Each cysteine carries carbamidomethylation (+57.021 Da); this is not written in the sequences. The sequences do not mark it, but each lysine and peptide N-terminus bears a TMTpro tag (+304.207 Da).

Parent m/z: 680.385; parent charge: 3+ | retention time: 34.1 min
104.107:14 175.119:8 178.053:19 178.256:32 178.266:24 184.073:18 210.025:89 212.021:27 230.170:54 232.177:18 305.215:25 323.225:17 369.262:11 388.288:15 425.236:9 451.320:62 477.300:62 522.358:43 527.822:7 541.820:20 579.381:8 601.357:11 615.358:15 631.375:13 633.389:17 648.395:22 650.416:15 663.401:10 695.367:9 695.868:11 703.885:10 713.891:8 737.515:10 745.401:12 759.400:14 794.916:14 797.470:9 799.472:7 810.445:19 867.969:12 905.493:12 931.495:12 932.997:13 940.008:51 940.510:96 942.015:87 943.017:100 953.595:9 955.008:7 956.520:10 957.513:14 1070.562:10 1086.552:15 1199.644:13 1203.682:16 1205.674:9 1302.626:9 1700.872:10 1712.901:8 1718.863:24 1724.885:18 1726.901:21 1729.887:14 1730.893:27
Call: KTDEFCQAK
P(correct): 99%
Could also be: nothing close
Modified residues: only the fixed ones
Theoretical neutral mass: 2038.1339 Da
Source protein: LEM domain-containing protein 2 (Lemd2, Q6DVA0)
Protein positions: 264-272
Species: Mus musculus
Residues the ladder does not order: T2-D3
Assignments:
  305.215 intact tag
  369.262 b1^2
  451.320 y1
  477.300 b3^2
  522.358 y2
  541.820 b4^2
  615.358 b5^2
  633.389 y3-NH3
  650.416 y3
  695.367 b6^2
  695.868 b6^2 isotope
  737.515 b1
  759.400 b7^2
  794.916 b8^2
  810.445 y4
  953.595 b3
  957.513 y5
  1086.552 y6
  1302.626 y8

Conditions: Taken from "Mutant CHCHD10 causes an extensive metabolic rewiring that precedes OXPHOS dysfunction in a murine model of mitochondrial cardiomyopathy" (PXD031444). The sample was sourced from Mus musculus. The peptides result from digestion with trypsin. Instrument and fragmentation method: Orbitrap Fusion Lumos, HCD.